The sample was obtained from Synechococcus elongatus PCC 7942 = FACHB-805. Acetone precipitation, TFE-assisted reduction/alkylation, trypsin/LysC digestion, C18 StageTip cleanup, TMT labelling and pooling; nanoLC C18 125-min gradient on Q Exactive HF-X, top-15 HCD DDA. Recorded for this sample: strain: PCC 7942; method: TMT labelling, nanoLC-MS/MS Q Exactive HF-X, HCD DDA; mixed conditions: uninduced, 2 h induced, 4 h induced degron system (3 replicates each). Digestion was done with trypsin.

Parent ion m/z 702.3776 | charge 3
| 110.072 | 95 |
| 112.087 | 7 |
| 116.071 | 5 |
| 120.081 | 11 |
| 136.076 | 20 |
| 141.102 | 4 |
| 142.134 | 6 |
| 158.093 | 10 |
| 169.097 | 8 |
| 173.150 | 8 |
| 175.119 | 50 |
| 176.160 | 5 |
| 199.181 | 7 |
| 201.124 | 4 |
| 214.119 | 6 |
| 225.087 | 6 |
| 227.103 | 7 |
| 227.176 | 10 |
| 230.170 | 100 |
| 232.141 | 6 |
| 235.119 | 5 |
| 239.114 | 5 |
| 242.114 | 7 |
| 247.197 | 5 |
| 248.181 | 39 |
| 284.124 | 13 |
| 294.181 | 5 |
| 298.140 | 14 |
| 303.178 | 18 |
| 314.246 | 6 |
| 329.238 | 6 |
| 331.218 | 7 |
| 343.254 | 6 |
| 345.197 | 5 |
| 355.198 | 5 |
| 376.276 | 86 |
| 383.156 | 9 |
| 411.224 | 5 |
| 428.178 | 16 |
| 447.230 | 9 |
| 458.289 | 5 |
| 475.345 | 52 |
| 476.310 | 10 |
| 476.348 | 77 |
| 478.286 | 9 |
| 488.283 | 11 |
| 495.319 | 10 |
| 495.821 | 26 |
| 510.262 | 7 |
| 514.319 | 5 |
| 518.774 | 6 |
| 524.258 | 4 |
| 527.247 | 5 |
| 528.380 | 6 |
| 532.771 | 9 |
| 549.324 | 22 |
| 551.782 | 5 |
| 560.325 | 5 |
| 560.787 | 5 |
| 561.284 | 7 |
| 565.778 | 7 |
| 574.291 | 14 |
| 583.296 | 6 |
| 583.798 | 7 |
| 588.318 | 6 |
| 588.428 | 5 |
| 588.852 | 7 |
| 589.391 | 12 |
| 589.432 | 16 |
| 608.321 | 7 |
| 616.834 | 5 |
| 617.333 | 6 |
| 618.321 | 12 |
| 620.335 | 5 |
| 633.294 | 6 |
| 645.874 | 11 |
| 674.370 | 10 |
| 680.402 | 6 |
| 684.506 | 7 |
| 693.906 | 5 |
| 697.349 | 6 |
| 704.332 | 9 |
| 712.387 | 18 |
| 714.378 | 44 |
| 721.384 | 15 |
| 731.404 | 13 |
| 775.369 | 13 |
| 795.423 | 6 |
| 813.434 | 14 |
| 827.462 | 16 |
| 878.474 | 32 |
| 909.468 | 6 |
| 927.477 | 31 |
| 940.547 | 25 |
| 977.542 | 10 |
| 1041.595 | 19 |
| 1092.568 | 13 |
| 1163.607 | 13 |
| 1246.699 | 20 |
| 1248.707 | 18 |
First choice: [+229.1629]-TFAYTNHTLLPEALER
Estimated confidence: 0.99
Modified residues: a TMT 6/10/11-plex tag on the N-terminus
Calculated mass: 2104.1156 Da
Precursor mass error: -2.2 ppm
Bond coverage: 12 of 15
Precursor neutral mass: 2104.111 Da
Residues whose order the peaks leave open: P11-E12, A13-E15
Marked peaks: whole tag 230.17; imm. H 110.07; y1 175.12; y6 714.38; b6 927.48; y8 940.55; b3 549.32; imm. Y 136.08; y9 1041.60; b4 712.39; y7 827.46; b5 813.43; b8-H2O(2+) 574.29; int(PEA) 298.14; imm. F 120.08; y4 488.28; y1-NH3 158.09; b2 478.29; b7(2+) 532.77; imm. R-NH3 112.09; b8(2+) 13C 583.80; b1 331.22; b6-H2O 909.47; b5-H2O 795.42; b8(2+) 583.30; y6-NH3 697.35; int(LPEA) 411.22; b7-NH3(2+) 524.26